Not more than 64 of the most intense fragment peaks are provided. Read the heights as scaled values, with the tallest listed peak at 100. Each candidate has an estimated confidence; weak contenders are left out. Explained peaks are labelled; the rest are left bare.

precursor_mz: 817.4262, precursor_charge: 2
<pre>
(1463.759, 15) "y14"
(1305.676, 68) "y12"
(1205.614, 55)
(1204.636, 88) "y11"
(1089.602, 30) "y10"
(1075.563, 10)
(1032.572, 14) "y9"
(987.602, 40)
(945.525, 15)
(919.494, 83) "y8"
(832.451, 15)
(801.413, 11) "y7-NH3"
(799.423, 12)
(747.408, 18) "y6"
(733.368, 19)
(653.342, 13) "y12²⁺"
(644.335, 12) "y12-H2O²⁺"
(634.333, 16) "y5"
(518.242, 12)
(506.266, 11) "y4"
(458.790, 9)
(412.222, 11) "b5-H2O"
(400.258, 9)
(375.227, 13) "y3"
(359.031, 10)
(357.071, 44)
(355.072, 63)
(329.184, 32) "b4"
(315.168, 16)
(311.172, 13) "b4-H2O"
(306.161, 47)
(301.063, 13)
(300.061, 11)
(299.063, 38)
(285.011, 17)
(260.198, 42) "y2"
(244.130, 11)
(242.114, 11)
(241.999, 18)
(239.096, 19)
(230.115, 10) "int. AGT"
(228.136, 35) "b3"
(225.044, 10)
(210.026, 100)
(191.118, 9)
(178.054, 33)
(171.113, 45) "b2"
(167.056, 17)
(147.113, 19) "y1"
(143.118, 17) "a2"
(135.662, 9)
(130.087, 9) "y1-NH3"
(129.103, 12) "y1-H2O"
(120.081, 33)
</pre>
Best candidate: VAGTTN[Deamidated]GITALQMDIK [99%]
Chemical formula: C69H120N18O25S
Error: -0.9 ppm
Share of listed intensity explained: 47%
Order not shown by the fragments: V1-A2, T9-A10

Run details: Protein digestion was performed with trypsin. Spectra were acquired on Q Exactive.